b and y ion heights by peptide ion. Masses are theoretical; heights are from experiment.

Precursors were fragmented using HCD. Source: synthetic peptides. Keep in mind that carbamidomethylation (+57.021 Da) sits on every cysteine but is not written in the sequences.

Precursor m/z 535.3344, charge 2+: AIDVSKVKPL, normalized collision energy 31
<pre>
132.1019 | 11 = y_1
185.1284 | 35 = b_2
229.1547 | 100 = y_2
300.1554 | 72 = b_3
336.2262 | 7 = y_6 2+
357.2496 | 23 = y_3
385.7604 | 13 = y_7 2+
399.2238 | 7 = b_4
443.2738 | 44 = y_8 2+
456.3181 | 6 = y_4
499.8159 | 19 = y_9 2+
584.4130 | 11 = y_5
614.3508 | 6 = b_6
671.4450 | 41 = y_6
713.4192 | 30 = b_7
770.5134 | 20 = y_7
841.5142 | 13 = b_8
885.5404 | 71 = y_8
</pre>

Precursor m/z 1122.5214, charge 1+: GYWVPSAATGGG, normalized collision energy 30
<pre>
221.0921 | 5 = b_2
291.1299 | 12 = y_4
407.1714 | 58 = b_3
433.2041 | 9 = y_6
506.2398 | 10 = b_4
520.2361 | 4 = y_7
603.2925 | 4 = b_5
617.2889 | 100 = y_8
716.3574 | 9 = y_9
832.3988 | 5 = b_8
</pre>

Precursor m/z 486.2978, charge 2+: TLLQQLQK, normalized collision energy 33
<pre>
147.1128 | 32 = y_1
215.1390 | 55 = b_2
275.1714 | 13 = y_2
328.2231 | 3 = b_3
379.2320 | 5 = y_6 2+
388.2554 | 18 = y_3
456.2816 | 1 = b_4
516.3140 | 22 = y_4
584.3402 | 2 = b_5
644.3726 | 33 = y_5
757.4567 | 100 = y_6
870.5407 | 5 = y_7
</pre>

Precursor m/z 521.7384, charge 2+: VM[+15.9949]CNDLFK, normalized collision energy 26
<pre>
147.1128 | 13 = y_1
247.1111 | 20 = b_2
294.1812 | 12 = y_2
407.1418 | 2 = b_3
407.2653 | 6 = y_3
472.2042 | 61 = y_7 2+
636.2116 | 5 = b_5
636.3351 | 9 = y_5
749.2957 | 3 = b_6
796.3658 | 100 = y_6
896.3641 | 2 = b_7
943.4012 | 25 = y_7
</pre>